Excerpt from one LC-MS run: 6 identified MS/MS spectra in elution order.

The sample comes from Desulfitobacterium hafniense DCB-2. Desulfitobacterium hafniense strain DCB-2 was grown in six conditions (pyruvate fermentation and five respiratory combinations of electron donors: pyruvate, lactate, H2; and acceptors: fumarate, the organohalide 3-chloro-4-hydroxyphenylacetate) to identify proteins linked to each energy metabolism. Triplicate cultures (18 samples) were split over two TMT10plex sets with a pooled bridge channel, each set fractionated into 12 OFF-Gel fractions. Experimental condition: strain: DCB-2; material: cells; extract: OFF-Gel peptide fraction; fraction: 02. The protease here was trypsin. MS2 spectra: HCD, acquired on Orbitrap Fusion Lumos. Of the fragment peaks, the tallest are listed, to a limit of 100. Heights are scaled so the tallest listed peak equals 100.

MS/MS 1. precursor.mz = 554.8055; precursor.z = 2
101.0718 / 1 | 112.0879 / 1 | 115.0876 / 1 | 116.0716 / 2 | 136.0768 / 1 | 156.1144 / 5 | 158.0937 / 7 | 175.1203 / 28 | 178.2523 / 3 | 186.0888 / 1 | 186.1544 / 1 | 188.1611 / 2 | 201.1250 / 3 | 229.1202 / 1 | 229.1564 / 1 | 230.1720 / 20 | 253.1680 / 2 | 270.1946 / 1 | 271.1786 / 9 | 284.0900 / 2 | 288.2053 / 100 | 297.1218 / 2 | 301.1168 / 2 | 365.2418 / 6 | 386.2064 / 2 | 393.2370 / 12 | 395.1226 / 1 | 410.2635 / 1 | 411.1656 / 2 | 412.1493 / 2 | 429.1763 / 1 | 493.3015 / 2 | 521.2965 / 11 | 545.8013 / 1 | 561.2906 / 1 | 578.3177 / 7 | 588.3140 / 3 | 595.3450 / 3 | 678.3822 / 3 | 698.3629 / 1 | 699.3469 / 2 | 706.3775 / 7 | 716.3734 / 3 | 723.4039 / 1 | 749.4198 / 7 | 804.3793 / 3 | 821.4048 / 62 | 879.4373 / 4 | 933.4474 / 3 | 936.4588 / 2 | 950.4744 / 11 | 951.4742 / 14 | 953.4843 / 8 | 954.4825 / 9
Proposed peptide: (+229.16)-YQGQDIR
Estimated probability: 99%
Elemental formula: C45[13C]4H78N13[15N]O15; Calculated monoisotopic mass: 1107.5876 Da; Measured neutral mass: 1107.596 Da
Identified fragments: 288.2053 [y2], 821.4048 [b5], 175.1203 [y1], 230.1720 [whole tag], 393.2370 [b1], 521.2965 [b2], 271.1786 [y2-NH3], 706.3775 [b4], 578.3177 [b3], 158.0937 [y1-NH3], 365.2418 [a1], 716.3734 [y6], 678.3822 [a4], 201.1250 [int DI-CO], 804.3793 [b5-NH3], 588.3140 [y5], 493.3015 [a2], 301.1168 [int GQD], 699.3469 [y6-NH3], 386.2064 [y3-NH3], 270.1946 [y2-H2O], 136.0768 [Y immonium], 561.2906 [b3-NH3], 101.0718 [Q immonium], 186.0888 [int QG], 112.0879 [R-NH3 immonium], 429.1763 [int QGQD], 698.3629 [y6-H2O], 545.8013 [parent-H2O++], 229.1202 [int DI]

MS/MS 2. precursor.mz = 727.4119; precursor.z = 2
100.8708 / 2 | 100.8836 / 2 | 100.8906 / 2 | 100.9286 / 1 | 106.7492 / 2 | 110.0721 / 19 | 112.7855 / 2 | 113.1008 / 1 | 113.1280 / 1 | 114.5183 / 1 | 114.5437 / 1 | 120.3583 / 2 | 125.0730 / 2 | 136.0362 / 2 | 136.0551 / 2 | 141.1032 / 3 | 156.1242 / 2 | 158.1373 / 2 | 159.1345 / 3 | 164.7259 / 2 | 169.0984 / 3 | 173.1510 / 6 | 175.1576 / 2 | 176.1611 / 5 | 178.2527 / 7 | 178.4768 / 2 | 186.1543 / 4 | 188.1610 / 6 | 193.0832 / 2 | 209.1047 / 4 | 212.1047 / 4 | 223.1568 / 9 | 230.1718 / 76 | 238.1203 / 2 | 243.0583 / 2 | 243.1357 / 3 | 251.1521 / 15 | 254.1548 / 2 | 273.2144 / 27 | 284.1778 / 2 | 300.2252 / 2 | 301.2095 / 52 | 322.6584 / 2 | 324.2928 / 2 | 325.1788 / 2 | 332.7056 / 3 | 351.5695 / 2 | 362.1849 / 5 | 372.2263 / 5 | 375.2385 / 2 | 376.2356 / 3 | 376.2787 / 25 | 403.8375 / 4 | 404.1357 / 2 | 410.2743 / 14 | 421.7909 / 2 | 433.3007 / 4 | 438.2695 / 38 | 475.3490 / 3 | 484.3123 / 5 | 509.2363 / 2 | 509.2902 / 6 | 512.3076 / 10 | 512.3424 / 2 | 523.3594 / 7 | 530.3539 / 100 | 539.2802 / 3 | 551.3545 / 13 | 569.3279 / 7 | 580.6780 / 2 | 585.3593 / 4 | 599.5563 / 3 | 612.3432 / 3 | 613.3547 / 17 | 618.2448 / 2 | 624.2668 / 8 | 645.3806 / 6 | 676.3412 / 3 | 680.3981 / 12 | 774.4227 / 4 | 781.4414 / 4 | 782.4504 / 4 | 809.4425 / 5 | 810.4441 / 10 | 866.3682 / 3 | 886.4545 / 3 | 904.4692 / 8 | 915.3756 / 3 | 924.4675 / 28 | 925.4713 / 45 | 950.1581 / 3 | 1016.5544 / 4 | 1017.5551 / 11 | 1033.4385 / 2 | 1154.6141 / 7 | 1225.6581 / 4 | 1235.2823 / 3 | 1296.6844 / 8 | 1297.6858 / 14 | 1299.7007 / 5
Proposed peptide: (+229.16)-AHLEEDPGK(+229.16)
Estimated probability: 99%
Elemental formula: C58[13C]8H106N14[15N]2O20; Calculated monoisotopic mass: 1452.7978 Da; Measured neutral mass: 1452.809 Da
Identified fragments: 530.3539 [y3], 230.1718 [whole tag], 301.2095 [b1], 438.2695 [b2], 924.4675 [b6], 273.2144 [a1], 376.2787 [y1], 110.0721 [H immonium], 251.1521 [int HL], 410.2743 [a2], 551.3545 [b3], 680.3981 [b4], 223.1568 [int HL-CO], 523.3594 [a3], 645.3806 [y4], 809.4425 [b5], 774.4227 [y5], 433.3007 [y2], 781.4414 [a5], 1016.5544 [y7], 243.1357 [int LE], 509.2363 [int HLEE], 512.3424 [y3-H2O]

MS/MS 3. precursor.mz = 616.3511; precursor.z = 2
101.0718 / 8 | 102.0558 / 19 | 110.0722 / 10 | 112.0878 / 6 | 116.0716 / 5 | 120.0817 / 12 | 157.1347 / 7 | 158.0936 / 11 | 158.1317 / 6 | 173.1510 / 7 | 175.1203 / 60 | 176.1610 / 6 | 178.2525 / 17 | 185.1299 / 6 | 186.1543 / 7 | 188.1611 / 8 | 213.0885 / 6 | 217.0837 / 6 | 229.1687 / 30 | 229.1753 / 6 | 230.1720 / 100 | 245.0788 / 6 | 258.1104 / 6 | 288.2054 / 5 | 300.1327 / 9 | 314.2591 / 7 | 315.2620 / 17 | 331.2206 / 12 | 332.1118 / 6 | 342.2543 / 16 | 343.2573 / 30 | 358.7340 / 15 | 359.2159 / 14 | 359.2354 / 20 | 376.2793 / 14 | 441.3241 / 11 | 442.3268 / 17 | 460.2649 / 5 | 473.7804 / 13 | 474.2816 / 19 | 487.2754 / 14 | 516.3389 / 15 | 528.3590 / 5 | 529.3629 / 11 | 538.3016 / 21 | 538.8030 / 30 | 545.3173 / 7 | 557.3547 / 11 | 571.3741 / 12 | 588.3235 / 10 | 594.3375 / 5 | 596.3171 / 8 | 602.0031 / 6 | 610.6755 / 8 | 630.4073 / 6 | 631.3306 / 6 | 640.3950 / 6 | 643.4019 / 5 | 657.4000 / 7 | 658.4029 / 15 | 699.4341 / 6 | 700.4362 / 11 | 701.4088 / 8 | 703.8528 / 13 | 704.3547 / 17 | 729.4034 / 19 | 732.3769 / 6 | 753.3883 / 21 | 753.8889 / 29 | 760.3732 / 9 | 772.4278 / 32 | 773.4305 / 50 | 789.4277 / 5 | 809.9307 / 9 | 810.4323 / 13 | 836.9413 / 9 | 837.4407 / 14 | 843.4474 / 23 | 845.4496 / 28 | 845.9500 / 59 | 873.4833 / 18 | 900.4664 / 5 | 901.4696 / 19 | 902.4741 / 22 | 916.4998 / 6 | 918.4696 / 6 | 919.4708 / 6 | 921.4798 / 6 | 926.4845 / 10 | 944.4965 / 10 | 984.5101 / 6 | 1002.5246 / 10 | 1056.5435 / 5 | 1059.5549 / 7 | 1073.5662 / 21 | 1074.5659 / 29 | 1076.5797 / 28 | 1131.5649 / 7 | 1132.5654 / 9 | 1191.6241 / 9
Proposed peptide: (+229.16)-EQEINTIR
Estimated probability: 90%
Elemental formula: C49[13C]4H91N14[15N]O18; Calculated monoisotopic mass: 1230.6771 Da; Measured neutral mass: 1230.688 Da
Identified fragments: 230.1720 [whole tag], 175.1203 [y1], 843.4474 [b5], 102.0558 [E immonium], 729.4034 [b4], 873.4833 [y7], 359.2159 [b1], 487.2754 [b2], 331.2206 [a1], 158.0936 [y1-NH3], 944.4965 [b6], 926.4845 [b6-H2O], 588.3235 [a3], 701.4088 [a4], 101.0718 [Q immonium], 916.4998 [a6], 112.0878 [R-NH3 immonium], 288.2054 [y2]
Probable second peptide in the scan: (+229.16)-LVSEDETEQGK(+229.16)R (3+, m/z 617.01): 442.3268 [b2], 529.3629 [b3], 658.4029 [b4], 773.4305 [b5], 902.4741 [b6], 1132.5654 [b8], 1191.6241 [y8]

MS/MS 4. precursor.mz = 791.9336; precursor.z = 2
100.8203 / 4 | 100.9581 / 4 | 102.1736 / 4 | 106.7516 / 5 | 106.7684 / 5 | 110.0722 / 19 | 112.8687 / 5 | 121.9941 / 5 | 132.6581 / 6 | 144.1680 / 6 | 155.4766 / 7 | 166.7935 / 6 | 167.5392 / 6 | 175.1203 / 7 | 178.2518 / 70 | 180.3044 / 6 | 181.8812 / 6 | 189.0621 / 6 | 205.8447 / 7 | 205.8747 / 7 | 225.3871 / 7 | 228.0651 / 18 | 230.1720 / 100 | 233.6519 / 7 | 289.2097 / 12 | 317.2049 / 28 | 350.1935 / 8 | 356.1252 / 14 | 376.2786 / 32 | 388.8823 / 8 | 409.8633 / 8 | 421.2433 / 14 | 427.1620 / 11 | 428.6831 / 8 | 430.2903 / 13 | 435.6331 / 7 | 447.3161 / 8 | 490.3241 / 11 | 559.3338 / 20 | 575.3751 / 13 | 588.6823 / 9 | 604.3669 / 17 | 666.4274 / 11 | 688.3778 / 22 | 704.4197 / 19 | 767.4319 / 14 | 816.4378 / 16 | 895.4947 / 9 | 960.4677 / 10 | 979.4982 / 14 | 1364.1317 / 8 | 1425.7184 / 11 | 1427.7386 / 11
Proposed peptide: (+229.16)-SLEEQYNNK(+229.16)
Estimated probability: 99%
Elemental formula: C63[13C]8H113N15[15N]2O23; Calculated monoisotopic mass: 1581.8404 Da; Measured neutral mass: 1581.853 Da
Identified fragments: 230.1720 [whole tag], 376.2786 [y1], 317.2049 [b1], 688.3778 [b4], 559.3338 [b3], 604.3669 [y3], 816.4378 [b5], 767.4319 [y4], 979.4982 [b6], 430.2903 [b2], 289.2097 [a1], 490.3241 [y2], 895.4947 [y5]

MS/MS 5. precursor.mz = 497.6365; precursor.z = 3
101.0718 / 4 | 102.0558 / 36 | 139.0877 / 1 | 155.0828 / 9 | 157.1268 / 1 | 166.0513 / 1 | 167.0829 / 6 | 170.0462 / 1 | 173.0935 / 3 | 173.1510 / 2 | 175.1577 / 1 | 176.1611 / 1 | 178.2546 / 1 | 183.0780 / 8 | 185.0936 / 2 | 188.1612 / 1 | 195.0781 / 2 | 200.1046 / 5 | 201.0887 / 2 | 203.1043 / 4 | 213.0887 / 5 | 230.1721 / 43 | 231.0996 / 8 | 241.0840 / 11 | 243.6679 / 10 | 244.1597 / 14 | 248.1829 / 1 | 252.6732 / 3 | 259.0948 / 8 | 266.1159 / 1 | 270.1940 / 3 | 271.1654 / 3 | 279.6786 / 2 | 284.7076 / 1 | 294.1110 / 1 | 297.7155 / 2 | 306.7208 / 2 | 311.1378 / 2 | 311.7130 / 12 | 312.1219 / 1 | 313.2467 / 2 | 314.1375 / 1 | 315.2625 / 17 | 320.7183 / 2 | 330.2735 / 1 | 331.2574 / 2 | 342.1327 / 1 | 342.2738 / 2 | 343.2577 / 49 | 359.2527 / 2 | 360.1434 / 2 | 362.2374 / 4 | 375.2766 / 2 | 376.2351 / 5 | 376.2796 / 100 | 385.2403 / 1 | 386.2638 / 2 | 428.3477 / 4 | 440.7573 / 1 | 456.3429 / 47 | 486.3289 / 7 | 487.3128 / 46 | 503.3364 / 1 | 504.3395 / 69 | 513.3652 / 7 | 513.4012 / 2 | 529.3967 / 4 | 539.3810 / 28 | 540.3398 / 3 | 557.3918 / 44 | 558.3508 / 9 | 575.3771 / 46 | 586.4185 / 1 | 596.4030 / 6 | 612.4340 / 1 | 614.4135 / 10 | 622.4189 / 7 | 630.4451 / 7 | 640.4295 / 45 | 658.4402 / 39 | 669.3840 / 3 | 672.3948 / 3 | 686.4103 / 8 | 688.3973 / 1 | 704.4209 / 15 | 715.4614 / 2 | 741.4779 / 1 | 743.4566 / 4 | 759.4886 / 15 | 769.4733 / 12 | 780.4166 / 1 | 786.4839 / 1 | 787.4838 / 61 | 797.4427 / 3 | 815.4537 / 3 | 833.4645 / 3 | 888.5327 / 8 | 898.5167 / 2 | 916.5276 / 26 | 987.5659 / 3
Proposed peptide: (+229.16)-ILTTEEAQK(+229.16)
Estimated probability: 99%
Elemental formula: C60[13C]8H117N13[15N]2O21; Calculated monoisotopic mass: 1489.8758 Da; Measured neutral mass: 1489.888 Da
Identified fragments: 376.2796 [y1], 504.3395 [y2], 787.4838 [b5], 343.2577 [b1], 456.3429 [b2], 487.3128 [y2-NH3], 575.3771 [y3], 640.4295 [b4-H2O], 557.3918 [b3], 230.1721 [whole tag], 658.4402 [b4], 102.0558 [E immonium], 539.3810 [b3-H2O], 916.5276 [b6], 315.2625 [a1], 759.4886 [a5], 704.4209 [y4], 244.1597 [y2-NH3++], 769.4733 [b5-H2O], 241.0840 [int EE-H2O], 558.3508 [y3-NH3], 888.5327 [a6], 231.0996 [int TE], 183.0780 [int EA-H2O], 259.0948 [int EE], 686.4103 [y4-H2O], 630.4451 [a4], 486.3289 [y2-H2O], 213.0887 [int TE-H2O], 200.1046 [int AQ], 101.0718 [Q immonium], 529.3967 [a3], 428.3477 [a2], 203.1043 [int TT], 173.0935 [int EA-CO], 252.6732 [y2++], 815.4537 [y5-H2O], 987.5659 [b7], 833.4645 [y5], 185.0936 [int TT-H2O], 898.5167 [b6-H2O], 279.6786 [y3-NH3++], 359.2527 [y1-NH3], 360.1434 [int TEE], 201.0887 [int EA], 342.1327 [int TEE-H2O]

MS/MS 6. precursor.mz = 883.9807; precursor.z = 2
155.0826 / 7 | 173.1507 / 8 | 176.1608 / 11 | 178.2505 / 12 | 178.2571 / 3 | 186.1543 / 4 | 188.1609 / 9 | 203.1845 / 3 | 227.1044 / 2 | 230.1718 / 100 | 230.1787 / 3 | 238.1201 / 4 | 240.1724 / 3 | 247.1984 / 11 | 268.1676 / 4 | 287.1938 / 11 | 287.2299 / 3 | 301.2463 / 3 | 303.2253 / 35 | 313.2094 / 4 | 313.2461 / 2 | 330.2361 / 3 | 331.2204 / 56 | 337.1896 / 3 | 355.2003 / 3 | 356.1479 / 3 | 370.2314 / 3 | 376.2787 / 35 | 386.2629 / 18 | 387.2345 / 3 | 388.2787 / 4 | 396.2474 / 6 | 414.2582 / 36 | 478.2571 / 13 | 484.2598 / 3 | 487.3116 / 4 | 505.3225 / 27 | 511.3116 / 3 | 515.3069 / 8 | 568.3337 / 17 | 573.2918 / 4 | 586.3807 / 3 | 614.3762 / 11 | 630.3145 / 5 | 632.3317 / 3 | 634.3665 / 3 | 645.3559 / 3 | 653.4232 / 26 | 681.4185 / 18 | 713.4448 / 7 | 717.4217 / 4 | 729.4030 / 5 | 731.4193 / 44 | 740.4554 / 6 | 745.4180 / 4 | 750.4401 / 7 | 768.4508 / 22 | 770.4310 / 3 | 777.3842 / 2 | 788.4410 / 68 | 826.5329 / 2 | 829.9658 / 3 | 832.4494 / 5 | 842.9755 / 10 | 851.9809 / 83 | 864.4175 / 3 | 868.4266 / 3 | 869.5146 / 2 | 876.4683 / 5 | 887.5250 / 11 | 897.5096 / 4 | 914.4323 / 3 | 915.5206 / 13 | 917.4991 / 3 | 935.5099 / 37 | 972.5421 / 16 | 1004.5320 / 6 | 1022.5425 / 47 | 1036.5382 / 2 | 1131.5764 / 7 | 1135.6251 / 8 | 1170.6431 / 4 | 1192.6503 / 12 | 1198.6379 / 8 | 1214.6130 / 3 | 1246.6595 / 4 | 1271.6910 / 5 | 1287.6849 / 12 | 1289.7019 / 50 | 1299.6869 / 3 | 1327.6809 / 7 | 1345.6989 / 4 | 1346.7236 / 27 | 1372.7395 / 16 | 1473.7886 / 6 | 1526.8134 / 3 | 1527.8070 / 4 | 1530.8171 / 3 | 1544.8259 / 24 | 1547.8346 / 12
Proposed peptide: (+229.16)-TM(+15.99)PGLSFGPEEK(+229.16)
Estimated probability: 99%
Elemental formula: C73[13C]8H129N15[15N]2O24S; Calculated monoisotopic mass: 1765.9326 Da; Measured neutral mass: 1765.947 Da
Identified fragments: 230.1718 [whole tag], 851.9809 [parent-CH4SO++], 788.4410 [y5], 331.2204 [b1], 1289.7019 [y10], 1022.5425 [y7], 731.4193 [y4], 935.5099 [y6], 414.2582 [b2-CH4SO], 376.2787 [y1], 303.2253 [a1], 505.3225 [y2], 768.4508 [b6-CH4SO], 681.4185 [b5-CH4SO], 568.3337 [b4-CH4SO], 1372.7395 [y11-CH4SO], 972.5421 [b8-CH4SO], 478.2571 [b2], 915.5206 [b7-CH4SO], 1192.6503 [y9], 1135.6251 [y8], 1198.6379 [b10-CH4SO], 1327.6809 [b11-CH4SO], 1004.5320 [y7-H2O], 832.4494 [b6], 1271.6910 [y10-H2O], 487.3116 [y2-H2O], 717.4217 [a5], 268.1676 [int PGL], 745.4180 [b5], 356.1479 [int PEE], 511.3116 [b3-CH4SO], 632.3317 [b4], 355.2003 [int PGLS], 770.4310 [y5-H2O], 634.3665 [y3], 917.4991 [y6-H2O], 645.3559 [y10++], 1036.5382 [b8]